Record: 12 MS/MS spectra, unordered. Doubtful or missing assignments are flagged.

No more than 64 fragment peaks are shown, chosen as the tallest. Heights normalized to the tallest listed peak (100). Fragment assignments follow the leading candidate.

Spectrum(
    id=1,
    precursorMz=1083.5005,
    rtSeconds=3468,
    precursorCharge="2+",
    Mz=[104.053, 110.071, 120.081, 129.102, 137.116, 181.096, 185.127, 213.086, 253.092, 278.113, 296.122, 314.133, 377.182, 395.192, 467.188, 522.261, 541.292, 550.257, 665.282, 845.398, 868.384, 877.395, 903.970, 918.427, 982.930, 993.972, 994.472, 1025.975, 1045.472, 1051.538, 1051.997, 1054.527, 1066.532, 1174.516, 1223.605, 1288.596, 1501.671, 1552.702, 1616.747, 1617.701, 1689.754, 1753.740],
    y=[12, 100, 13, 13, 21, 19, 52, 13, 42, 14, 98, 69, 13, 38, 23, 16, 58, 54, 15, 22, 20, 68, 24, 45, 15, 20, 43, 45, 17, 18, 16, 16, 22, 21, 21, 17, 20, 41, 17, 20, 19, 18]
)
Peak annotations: 185.127 is y1 +R[Label:13C(6)15N(4)], 541.292 is y4 +ELN, 1045.472 is y8, 1174.516 is y9 +E, 1501.671 is y12 +DVL, 1616.747 is y13 +D, 877.395 is y14²⁺ +H, 1025.975 is y17²⁺ +PTV, 213.086 is b2 +DP, 314.133 is b3 +T, 550.257 is b5 +VH, 665.282 is b6 +D, 1223.605 is y10-CH4SO, 845.398 is y14-CH4SO²⁺, 868.384 is y14-H2O²⁺, 918.427 is y15-NH3²⁺, 993.972 is y17-CH4SO²⁺, 296.122 is b3-H2O, 395.192 is b4-H2O, 982.930 is b17-NH3²⁺, 522.261 is a5, 253.092 is int. HD, 467.188 is int. VHDD, 104.053 is imm(M), 110.071 is imm(H), 994.472 is y17-CH4SO²⁺+i
Ranked matches:
#1 DPTVHDDVLELEM[Oxidation]DELNR[Label:13C(6)15N(4)]: very strong, 99%
Mods: oxidation on M13 and a heavy SILAC label on R18 | Matched intensity: 76%

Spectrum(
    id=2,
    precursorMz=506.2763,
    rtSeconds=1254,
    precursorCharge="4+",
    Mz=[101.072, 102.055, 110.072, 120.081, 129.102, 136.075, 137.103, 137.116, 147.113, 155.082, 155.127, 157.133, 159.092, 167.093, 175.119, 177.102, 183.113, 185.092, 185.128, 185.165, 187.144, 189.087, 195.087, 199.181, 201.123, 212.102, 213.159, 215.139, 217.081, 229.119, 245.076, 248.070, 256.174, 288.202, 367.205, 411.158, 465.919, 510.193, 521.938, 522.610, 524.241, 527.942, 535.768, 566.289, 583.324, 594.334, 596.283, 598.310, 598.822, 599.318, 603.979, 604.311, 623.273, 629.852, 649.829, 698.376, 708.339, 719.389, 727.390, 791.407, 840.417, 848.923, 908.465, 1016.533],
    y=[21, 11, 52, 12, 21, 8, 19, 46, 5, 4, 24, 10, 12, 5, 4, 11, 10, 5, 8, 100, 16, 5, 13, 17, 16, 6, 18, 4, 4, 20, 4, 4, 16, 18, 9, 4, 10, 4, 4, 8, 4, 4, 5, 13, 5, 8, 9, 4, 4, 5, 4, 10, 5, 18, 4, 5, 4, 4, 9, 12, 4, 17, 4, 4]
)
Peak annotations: 155.127 is y1 +K[Label:13C(6)15N(2)], 256.174 is y2 +T, 583.324 is y5 +AQQ, 908.465 is y8 +NPN, 594.334 is y10²⁺ +IR[Label:13C(6)15N(4)], 629.852 is y11²⁺ +A, 698.376 is y12²⁺ +H, 465.919 is y12³⁺, 791.407 is y14²⁺ +EG, 527.942 is y14³⁺, 848.923 is y15²⁺ +D, 566.289 is y15³⁺, 603.979 is y16³⁺ +L, 213.159 is b2 +VI, 137.116 is y1-H2O, 367.205 is y3-NH3, 840.417 is y15-NH3²⁺, 185.165 is a2, 157.133 is int. AI-CO, 167.093 is int. GH-CO, 185.128 is int. AI, 195.087 is int. GH, 201.123 is int. LD-CO, 212.102 is int. NP, 217.081 is int. DE-CO, 229.119 is int. LD, 245.076 is int. DE, 101.072 is imm(Q), 102.055 is imm(E), 110.072 is imm(H)
Ranked matches:
#1 VILDEGHAIR[Label:13C(6)15N(4)]NPNAQQTK[Label:13C(6)15N(2)]: very strong, 99%
Mods: a heavy SILAC label on R10 and a heavy SILAC label on K18 | Matched intensity: 65%

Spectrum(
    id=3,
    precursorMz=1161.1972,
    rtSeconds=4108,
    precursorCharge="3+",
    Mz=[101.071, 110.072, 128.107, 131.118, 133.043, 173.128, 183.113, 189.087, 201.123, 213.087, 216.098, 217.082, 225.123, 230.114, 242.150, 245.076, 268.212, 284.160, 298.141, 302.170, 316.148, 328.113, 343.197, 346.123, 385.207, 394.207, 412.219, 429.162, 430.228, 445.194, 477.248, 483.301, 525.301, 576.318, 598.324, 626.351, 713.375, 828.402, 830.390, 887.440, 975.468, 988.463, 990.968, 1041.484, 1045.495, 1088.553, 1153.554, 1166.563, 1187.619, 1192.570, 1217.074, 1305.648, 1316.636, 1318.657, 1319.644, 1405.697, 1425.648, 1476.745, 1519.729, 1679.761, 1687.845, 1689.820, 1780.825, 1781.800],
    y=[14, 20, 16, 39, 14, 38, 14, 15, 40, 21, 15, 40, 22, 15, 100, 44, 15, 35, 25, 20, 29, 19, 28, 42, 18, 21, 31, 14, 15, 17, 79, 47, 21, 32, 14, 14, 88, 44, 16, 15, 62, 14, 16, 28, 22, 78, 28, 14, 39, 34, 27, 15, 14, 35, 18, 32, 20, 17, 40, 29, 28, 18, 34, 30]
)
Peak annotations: 268.212 is y2 +IK[Label:13C(6)15N(2)], 483.301 is y4 +SQ, 598.324 is y5 +D, 887.440 is y8 +GTM, 1045.495 is y10 +GT, 1192.570 is y11 +F, 1305.648 is y12 +I, 1687.845 is y16, 1316.636 is y24²⁺, 201.123 is b2 +VT, 316.148 is b3 +D, 445.194 is b4 +E, 183.113 is b2-H2O, 298.141 is b3-H2O, 173.128 is a2, 216.098 is int. GTG, 284.160 is int. SLT-H2O, 302.170 is int. SLT, 328.113 is int. TDE-H2O, 346.123 is int. TDE, 101.071 is imm(Q), 110.072 is imm(H), 133.043 is imm(C(cam))
Ranked matches:
#1 VTDETSGC[Carbamidomethyl]SLTC[Carbamidomethyl]AQFHPDGLIFGTGTMDSQIK[Label:13C(6)15N(2)]: strong, 90%
Mods: carbamidomethylation on C8, carbamidomethylation on C12 and a heavy SILAC label on K32 | Matched intensity: 29%

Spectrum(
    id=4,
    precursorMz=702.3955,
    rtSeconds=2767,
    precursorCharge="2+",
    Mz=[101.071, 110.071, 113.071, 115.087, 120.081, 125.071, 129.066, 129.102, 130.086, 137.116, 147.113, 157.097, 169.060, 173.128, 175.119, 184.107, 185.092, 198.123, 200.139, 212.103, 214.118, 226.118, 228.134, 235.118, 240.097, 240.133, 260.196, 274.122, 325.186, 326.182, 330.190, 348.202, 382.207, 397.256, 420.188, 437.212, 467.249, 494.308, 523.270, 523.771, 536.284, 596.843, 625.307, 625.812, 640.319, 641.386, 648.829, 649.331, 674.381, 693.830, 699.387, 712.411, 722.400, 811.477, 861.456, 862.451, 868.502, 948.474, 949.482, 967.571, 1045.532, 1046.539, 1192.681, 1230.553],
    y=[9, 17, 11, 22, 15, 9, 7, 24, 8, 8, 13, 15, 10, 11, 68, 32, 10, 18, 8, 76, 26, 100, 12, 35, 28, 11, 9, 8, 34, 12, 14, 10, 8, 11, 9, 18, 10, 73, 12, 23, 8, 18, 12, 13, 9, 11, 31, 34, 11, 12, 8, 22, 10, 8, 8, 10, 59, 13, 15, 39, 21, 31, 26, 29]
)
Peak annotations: 147.113 is y1 +K, 260.196 is y2 +I, 397.256 is y3 +H, 494.308 is y4 +P, 712.411 is y6 +AF, 811.477 is y7 +V, 868.502 is y8 +G, 967.571 is y9 +V, 1192.681 is y11 +PQ, 596.843 is y11²⁺, 212.103 is b2 +[Delta:H(2)C(2)]-AN, 437.212 is b4 +PQ, 536.284 is b5 +V, 129.102 is y1-H2O, 130.086 is y1-NH3, 420.188 is b4-NH3, 184.107 is a2, 228.134 is int. GVA, 325.186 is int. PQV, 348.202 is int. PHI, 382.207 is int. PQVG, 101.071 is imm(Q), 110.071 is imm(H), 120.081 is imm(F)
Ranked matches:
#1 [Delta:H(2)C(2)]-ANPQVGVAFPHIK: moderate, 75%

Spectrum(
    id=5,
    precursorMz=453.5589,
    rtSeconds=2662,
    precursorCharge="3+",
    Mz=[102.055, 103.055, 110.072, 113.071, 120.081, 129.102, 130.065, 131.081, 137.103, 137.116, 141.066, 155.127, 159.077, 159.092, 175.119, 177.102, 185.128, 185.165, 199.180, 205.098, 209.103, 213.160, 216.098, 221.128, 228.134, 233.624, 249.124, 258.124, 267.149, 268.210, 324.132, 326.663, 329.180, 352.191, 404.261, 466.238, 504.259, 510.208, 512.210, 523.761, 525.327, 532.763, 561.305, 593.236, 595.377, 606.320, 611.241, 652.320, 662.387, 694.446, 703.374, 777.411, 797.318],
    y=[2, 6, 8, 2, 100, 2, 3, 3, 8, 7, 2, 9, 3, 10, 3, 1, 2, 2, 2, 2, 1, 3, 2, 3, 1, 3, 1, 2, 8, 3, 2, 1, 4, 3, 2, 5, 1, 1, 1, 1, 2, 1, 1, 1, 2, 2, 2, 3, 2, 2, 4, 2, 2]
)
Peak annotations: 155.127 is y1 +K[Label:13C(6)15N(2)], 268.210 is y2 +I, 525.327 is y4 +AW, 662.387 is y5 +H, 777.411 is y6 +D, 504.259 is y8²⁺ +TE, 532.763 is y9²⁺ +G, 137.116 is y1-H2O, 523.761 is y9-H2O²⁺, 267.149 is a2, 131.081 is int. GT-CO, 141.066 is int. GT-H2O, 159.077 is int. GT, 177.102 is int. FG-CO, 205.098 is int. FG, 209.103 is int. HA, 258.124 is int. AW, 324.132 is int. DHA, 510.208 is int. DHAW, 102.055 is imm(E), 110.072 is imm(H), 120.081 is imm(F), 159.092 is imm(W)
Ranked matches:
#1 FFGTEDHAWIK[Label:13C(6)15N(2)]: strong, 85%
Mods: a heavy SILAC label on K11 | Matched intensity: 69%

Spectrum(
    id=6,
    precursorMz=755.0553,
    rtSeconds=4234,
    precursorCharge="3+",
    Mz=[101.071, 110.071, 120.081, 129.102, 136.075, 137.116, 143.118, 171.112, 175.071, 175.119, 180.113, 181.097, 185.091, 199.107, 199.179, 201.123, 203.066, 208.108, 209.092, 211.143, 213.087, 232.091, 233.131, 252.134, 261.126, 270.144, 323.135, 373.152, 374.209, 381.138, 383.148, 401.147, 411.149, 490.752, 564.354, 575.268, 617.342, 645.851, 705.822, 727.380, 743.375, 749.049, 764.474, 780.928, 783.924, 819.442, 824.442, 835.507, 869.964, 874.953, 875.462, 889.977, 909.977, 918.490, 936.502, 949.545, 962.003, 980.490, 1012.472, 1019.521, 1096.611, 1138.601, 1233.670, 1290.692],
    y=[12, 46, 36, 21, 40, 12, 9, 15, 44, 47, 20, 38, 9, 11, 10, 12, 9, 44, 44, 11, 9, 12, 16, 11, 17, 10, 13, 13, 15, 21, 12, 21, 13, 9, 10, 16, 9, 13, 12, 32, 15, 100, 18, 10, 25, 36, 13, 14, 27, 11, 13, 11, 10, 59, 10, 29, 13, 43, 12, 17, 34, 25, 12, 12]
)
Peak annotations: 175.119 is y1 +R, 564.354 is y4 +YLL, 835.507 is y7 +ASL, 949.545 is y8 +N, 1096.611 is y9 +F, 1290.692 is y10 +H[Carbamidomethyl], 645.851 is y10²⁺, 727.380 is y11²⁺ +Y, 783.924 is y12²⁺ +L, 819.442 is y13²⁺ +A, 869.964 is y14²⁺ +T, 918.490 is y15²⁺ +P, 962.003 is y16²⁺ +S, 1019.521 is y17²⁺ +D, 909.977 is y15-NH3²⁺, 208.108 is b2-H2O, 209.092 is b2-NH3, 323.135 is b3-H2O, 411.149 is b4-NH3, 575.268 is b10-H2O²⁺, 705.822 is b12-H2O²⁺, 101.071 is a1, 749.049 is prec-H2O³⁺, 171.112 is int. PT-CO, 175.071 is int. DS-CO, 181.097 is int. PT-H2O, 185.091 is int. SP, 199.107 is int. PT, 201.123 is int. SL, 203.066 is int. DS, 213.087 is int. PD, 252.134 is int. PTA-H2O, 270.144 is int. PTA, 110.071 is imm(H), 120.081 is imm(F), 136.075 is imm(Y)
Ranked matches:
#1 QPDSPTALYH[Carbamidomethyl]FNASLYLLR: moderate, 70%

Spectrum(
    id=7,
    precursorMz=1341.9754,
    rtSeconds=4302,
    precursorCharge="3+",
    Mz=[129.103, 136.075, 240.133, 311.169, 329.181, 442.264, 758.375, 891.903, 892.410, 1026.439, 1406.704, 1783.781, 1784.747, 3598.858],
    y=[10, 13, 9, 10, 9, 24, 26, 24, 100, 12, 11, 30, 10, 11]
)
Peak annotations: 758.375 is y6, 892.410 is y15²⁺, 329.181 is b4, 442.264 is b5 +L, 1406.704 is b14, 240.133 is b3-H2O, 311.169 is b4-H2O, 129.103 is a2, 136.075 is imm(Y)
Ranked matches:
#1 GVTALVSDAIHNDLQDDSLYLPPC[Carbamidomethyl]YDDAAK[Label:13C(6)15N(2)]PEDVYK[Label:13C(6)15N(2)]: weak, 60%

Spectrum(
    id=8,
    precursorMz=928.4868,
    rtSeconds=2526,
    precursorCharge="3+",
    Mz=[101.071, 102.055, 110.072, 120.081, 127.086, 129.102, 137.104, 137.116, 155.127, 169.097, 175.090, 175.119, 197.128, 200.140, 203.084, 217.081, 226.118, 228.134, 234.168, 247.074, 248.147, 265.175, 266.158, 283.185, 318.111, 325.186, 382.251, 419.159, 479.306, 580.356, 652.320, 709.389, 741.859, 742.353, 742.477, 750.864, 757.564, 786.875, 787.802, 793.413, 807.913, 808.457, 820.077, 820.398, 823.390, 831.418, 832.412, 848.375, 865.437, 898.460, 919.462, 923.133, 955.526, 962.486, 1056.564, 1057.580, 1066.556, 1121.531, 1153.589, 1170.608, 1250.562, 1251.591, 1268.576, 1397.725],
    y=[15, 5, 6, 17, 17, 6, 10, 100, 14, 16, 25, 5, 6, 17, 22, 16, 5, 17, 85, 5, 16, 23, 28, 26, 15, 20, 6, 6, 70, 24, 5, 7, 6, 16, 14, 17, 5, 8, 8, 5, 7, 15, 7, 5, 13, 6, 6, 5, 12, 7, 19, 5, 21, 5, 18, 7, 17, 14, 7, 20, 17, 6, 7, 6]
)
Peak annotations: 155.127 is y1 +K[Label:13C(6)15N(2)], 283.185 is y2 +Q, 382.251 is y3 +V, 479.306 is y4 +P, 580.356 is y5 +T, 709.389 is y6 +E, 808.457 is y7 +V, 955.526 is y8 +F, 1056.564 is y9 +T, 1170.608 is y10 +N, 1397.725 is y12 +NI, 1066.556 is y19²⁺, 203.084 is b2 +AM, 318.111 is b3 +D, 419.159 is b4 +T, 652.320 is b6 +PK[Label:13C(6)15N(2)], 820.398 is b8 +PA, 919.462 is b9 +V, 1121.531 is b11 +SD, 1250.562 is b12 +E, 750.864 is b14²⁺ +K[Label:13C(6)15N(2)]N, 137.116 is y1-H2O, 265.175 is y2-H2O, 266.158 is y2-NH3, 1153.589 is y10-NH3, 741.859 is b14-H2O²⁺, 742.353 is b14-NH3²⁺, 175.090 is a2, 169.097 is int. PA, 197.128 is int. PV, 200.140 is int. NI-CO, 217.081 is int. DT, 228.134 is int. NI, 234.168 is int. PK[Label:13C(6)15N(2)], 247.074 is int. MD, 325.186 is int. PVQ, 101.071 is imm(Q), 102.055 is imm(E), 120.081 is imm(F)
Ranked matches:
#1 AMDTPK[Label:13C(6)15N(2)]PAVSDEK[Label:13C(6)15N(2)]NINTFVETPVQK[Label:13C(6)15N(2)]: very strong, 99%
Mods: a heavy SILAC label on K6, a heavy SILAC label on K13 and a heavy SILAC label on K25 | Matched intensity: 80%

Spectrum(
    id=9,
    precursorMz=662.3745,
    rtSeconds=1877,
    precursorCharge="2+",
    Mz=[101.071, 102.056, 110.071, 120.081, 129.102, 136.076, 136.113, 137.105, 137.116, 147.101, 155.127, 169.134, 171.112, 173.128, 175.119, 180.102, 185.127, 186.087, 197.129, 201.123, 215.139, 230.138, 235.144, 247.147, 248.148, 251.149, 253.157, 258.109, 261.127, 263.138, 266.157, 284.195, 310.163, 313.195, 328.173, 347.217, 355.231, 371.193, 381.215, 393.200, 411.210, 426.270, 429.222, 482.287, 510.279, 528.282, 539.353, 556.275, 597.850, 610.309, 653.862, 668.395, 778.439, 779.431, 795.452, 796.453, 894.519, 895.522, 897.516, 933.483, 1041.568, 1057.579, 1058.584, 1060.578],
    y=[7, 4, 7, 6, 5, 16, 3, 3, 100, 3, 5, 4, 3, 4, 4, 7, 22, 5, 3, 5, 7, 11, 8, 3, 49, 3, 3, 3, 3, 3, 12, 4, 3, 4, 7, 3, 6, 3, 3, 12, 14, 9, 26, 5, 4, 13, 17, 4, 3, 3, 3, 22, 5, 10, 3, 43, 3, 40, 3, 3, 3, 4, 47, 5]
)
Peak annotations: 185.127 is y1 +R[Label:13C(6)15N(4)], 284.195 is y2 +V, 355.231 is y3 +A, 426.270 is y4 +A, 539.353 is y5 +L, 668.395 is y6 +E, 796.453 is y7 +Q, 895.522 is y8 +V, 1058.584 is y9 +Y, 597.850 is y10²⁺ +K[Label:13C(6)15N(2)], 266.157 is b2 +EK[Label:13C(6)15N(2)], 429.222 is b3 +Y, 393.200 is b6²⁺ +VQE, 778.439 is y7-H2O, 779.431 is y7-NH3, 1041.568 is y9-NH3, 248.148 is b2-H2O, 411.210 is b3-H2O, 510.279 is b4-H2O, 102.056 is a1, 653.862 is prec-NH3²⁺, 171.112 is int. AV, 235.144 is int. YV-CO, 258.109 is int. QE, 263.138 is int. YV, 371.193 is int. QEL, 101.071 is imm(Q), 136.076 is imm(Y)
Ranked matches:
#1 EK[Label:13C(6)15N(2)]YVQELAAVR[Label:13C(6)15N(4)]: very strong, 99%
Mods: a heavy SILAC label on K2 and a heavy SILAC label on R11 | Matched intensity: 61%

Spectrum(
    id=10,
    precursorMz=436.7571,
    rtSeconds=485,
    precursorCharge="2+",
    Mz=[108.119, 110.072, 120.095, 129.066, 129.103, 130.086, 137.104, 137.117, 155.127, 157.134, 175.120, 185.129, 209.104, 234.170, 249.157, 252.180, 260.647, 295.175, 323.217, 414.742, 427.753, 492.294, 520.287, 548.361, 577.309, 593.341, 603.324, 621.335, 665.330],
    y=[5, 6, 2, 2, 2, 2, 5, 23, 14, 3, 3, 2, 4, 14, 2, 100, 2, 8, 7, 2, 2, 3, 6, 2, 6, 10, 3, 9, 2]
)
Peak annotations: 155.127 is y1 +K[Label:13C(6)15N(2)], 252.180 is y2 +P, 295.175 is b2 +R[Label:13C(6)15N(4)]Q, 520.287 is b4 +PQ, 260.647 is b4²⁺, 621.335 is b5 +T, 137.117 is y1-H2O, 234.170 is y2-H2O, 603.324 is b5-H2O, 492.294 is a4, 593.341 is a5, 427.753 is prec-H2O²⁺
Ranked matches:
#1 R[Label:13C(6)15N(4)]QPQTPK[Label:13C(6)15N(2)]: very strong, 99%
Mods: a heavy SILAC label on R1 and a heavy SILAC label on K7 | Matched intensity: 78%

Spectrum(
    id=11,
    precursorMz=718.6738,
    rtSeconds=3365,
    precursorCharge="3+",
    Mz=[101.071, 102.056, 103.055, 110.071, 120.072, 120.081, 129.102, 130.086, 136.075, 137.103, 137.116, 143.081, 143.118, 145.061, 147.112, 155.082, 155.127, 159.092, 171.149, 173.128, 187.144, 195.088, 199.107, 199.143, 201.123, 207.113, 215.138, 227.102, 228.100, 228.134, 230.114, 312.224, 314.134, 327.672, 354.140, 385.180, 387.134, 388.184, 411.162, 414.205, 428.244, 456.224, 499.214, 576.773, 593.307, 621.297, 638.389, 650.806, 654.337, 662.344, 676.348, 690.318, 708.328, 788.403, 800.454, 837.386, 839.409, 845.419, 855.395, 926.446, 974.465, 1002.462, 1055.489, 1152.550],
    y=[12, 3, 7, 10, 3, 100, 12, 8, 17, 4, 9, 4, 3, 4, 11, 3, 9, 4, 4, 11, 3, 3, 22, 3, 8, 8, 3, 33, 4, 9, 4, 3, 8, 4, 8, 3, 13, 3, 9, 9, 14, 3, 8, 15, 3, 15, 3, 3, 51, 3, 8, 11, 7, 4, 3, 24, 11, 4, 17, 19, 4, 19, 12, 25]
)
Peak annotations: 155.127 is y1 +K[Label:13C(6)15N(2)], 428.244 is y3 +C[Carbamidomethyl]L, 654.337 is y5 +PE, 327.672 is y5²⁺, 839.409 is y7 +GQ, 926.446 is y8 +S, 1055.489 is y9 +E, 1152.550 is y10 +P, 576.773 is y10²⁺, 354.140 is b3 +SEH, 411.162 is b4 +G, 621.297 is b6 +PI, 708.328 is b7 +S, 855.395 is b8 +F, 1002.462 is b9 +F, 137.116 is y1-H2O, 690.318 is b7-H2O, 837.386 is b8-H2O, 974.465 is a9, 145.061 is int. SG, 155.082 is int. GP, 173.128 is int. IS-CO, 195.088 is int. HG, 199.107 is int. PE-CO, 201.123 is int. IS, 227.102 is int. PE, 314.134 is int. PES, 387.134 is int. PEC[Carbamidomethyl], 499.214 is int. PESGQ, 101.071 is imm(Q), 102.056 is imm(E), 110.071 is imm(H), 120.081 is imm(F)
Ranked matches:
#1 SEHGPISFFPESGQPEC[Carbamidomethyl]LK[Label:13C(6)15N(2)]: very strong, 99%
Mods: carbamidomethylation on C17 and a heavy SILAC label on K19 | Matched intensity: 76%

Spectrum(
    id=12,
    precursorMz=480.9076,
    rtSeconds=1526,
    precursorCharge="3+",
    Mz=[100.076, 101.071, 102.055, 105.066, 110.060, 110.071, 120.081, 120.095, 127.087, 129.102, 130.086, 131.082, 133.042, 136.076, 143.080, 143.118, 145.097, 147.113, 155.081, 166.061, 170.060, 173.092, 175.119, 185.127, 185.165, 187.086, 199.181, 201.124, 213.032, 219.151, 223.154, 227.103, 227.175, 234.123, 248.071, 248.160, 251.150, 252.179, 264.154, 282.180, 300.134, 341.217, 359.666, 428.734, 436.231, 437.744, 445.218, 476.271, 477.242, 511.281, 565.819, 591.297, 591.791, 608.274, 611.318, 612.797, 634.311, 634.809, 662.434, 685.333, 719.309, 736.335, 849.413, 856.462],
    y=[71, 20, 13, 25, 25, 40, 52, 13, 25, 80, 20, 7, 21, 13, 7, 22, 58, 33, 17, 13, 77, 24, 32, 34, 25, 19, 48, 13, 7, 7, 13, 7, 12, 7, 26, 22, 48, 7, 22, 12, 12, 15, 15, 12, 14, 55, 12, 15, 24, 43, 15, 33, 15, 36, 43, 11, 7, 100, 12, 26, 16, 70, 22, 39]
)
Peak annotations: 185.127 is y1 +R[Label:13C(6)15N(4)], 282.180 is y2 +P, 611.318 is y5 +PMT, 437.744 is y7²⁺ +PR[Label:13C(6)15N(4)], 511.281 is y8²⁺ +F, 591.297 is y9²⁺ +C[Carbamidomethyl], 634.809 is y10²⁺ +S, 685.333 is y11²⁺ +T, 173.092 is b2 +AT, 856.462 is y7-H2O, 428.734 is y7-H2O²⁺, 155.081 is b2-H2O, 145.097 is a2, 120.081 is imm(F), 133.042 is imm(C(cam))
Ranked matches:
#1 ATSC[Carbamidomethyl]FPR[Label:13C(6)15N(4)]PMTPR[Label:13C(6)15N(4)]: strong, 90%
Mods: carbamidomethylation on C4, a heavy SILAC label on R7 and a heavy SILAC label on R12 | Matched intensity: 33%

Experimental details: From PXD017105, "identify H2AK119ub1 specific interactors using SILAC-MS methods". Sample species: Homo sapiens. SILAC-labelled 293T nuclear extract; pull-down with biotinylated H2A or H2AK119ub1 mononucleosomes on streptavidin beads; light and heavy eluates combined, in-gel digested; nano-LC-MS/MS on Easy nLC 1000 with Q Exactive. Experimental condition: strain: HEK293T; material: nuclear extract pull-down; extract: mononucleosome pull-down, in-gel digest; bait: H2AK119ub1 mononucleosome and unmodified H2A mononucleosome mixed. Peptides were generated by digestion with trypsin. Instrument and fragmentation method: Q Exactive, HCD.